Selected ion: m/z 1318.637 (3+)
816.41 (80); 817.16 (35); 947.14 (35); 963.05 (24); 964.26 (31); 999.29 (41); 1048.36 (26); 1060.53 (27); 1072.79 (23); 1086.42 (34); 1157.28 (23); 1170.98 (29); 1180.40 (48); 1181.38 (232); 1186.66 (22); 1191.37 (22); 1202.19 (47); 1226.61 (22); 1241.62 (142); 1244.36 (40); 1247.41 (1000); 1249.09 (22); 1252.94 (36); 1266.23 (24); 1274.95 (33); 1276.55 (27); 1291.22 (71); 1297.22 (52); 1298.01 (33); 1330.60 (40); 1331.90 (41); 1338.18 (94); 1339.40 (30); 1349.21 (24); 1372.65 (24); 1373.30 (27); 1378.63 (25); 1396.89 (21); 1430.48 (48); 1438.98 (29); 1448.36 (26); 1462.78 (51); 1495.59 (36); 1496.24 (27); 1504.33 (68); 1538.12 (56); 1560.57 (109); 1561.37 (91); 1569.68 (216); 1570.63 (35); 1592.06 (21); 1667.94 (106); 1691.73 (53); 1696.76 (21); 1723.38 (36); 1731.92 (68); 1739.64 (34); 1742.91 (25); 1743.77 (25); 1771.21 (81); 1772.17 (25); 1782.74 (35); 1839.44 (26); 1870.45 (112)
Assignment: TLPTPM[+15.9949]M[+15.9949]NIINGGSHADNSIDFQEFMIMPVGAPTFK (confidence 85%); or another sequence or form (confidence 15%)
Mods: oxidation on M6 and oxidation on M7
Molecular formula: C174H269N43O54S4
Calculated mass: 3952.8508 Da
Share of listed intensity explained: 54%
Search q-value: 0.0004
Source protein: Enolase (eno, A0A2T5IN80)
Residues: 141-176
Organism: Trichococcus patagoniensis
Precursor neutral mass: 3952.889 Da
Residues the ladder does not order: T1-L2, P3-T4, P5-G13, S14-D17, N18-D21, F22-M26, P29-A32, P33-K36
Assigned peaks: y8 at 816.41 | y10 at 1060.53 | y15 at 1742.91 | y32+++ at 1181.38 | y34++ at 1870.45 | y34+++ at 1247.41 | b13 at 1372.65 | b17 at 1782.74 | b27++ at 1504.33 | b28++ at 1569.68 | b32++ at 1731.92 | b28-H2O++ at 1560.57 | b30++ or b16 at 1667.94 | y32++ or b33-H2O++ at 1771.21 | y15 M+1 at 1743.77

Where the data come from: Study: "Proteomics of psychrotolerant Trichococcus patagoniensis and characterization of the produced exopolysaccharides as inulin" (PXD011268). Material from Trichococcus patagoniensis was analysed. The study examines cold adaptation in the psychrotolerant bacterium Trichococcus patagoniensis, which grows best at 30 °C but can grow below 0 °C and produces exopolysaccharide in the cold. Proteomes of cells grown at 0 °C and 30 °C were compared in quadruplicate cultures. Each sample was split into 4 gel slices, and the exopolysaccharide was characterised. Experimental condition: strain: DSM 18806T; material: cells; treatment: growth at 30 °C; extract: French press lysate, in-gel tryptic digest; fraction: gel slice b. Digestion: trypsin. Data were collected with CID fragmentation on LTQ Orbitrap. Low-resolution MS/MS; allow 0.5 m/z on fragment masses.